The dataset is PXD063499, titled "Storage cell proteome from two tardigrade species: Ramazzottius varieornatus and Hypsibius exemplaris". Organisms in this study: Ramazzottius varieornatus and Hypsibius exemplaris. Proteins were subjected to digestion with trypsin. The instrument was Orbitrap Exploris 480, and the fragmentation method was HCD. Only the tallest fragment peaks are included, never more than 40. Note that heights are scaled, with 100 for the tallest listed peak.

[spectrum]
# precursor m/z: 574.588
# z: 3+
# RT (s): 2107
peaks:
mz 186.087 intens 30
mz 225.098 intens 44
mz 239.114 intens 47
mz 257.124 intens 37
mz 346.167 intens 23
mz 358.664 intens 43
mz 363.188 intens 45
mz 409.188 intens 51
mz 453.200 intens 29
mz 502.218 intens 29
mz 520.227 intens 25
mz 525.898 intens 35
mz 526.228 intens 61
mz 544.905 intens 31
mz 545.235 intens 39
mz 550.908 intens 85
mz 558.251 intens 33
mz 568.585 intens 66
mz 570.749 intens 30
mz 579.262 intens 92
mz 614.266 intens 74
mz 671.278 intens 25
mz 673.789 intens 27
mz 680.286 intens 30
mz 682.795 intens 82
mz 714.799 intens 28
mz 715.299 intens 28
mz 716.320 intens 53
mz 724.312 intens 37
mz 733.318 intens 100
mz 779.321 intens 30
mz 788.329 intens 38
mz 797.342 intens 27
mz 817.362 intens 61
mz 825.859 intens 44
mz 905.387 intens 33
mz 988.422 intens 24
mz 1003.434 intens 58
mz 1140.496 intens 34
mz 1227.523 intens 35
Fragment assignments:
- 186.087: internal GQ
- 225.098: internal HS
- 239.114: b3-18
- 257.124: b3
- 358.664: y6^2
- 363.188: y3
- 409.188: y7^2
- 453.200: b9^2
- 502.218: y9^2
- 550.908: y15^3
- 568.585: prec-18^3
- 570.749: y10^2
- 579.262: y5
- 614.266: y11^2
- 671.278: b13-18^2
- 673.789: y12-18^2
- 680.286: b13^2
- 682.795: y12^2
- 714.799: b14-18^2
- 715.299: b14-18^2 13C
- 716.320: y6
- 724.312: y13-18^2
- 733.318: y13^2
- 779.321: b15-18^2
- 788.329: b15^2
- 797.342: y14^2
- 817.362: y7
- 825.859: y15^2
- 905.387: b9
- 988.422: b10-18
- 1003.434: y9
- 1140.496: y10
- 1227.523: y11
Putative peptide: AGQTHSHGETHSESEK
Confidence in the match: near certain, 99%
Formula: C68H104N24O29 | Calculated mass: 1720.7401 Da | Share of listed intensity explained: 86% | Taxon: Ramazzottius varieornatus | Specificity: one end was not made by the enzyme | Residues whose order the peaks leave open: G8-E9, S12-E13, S14-E15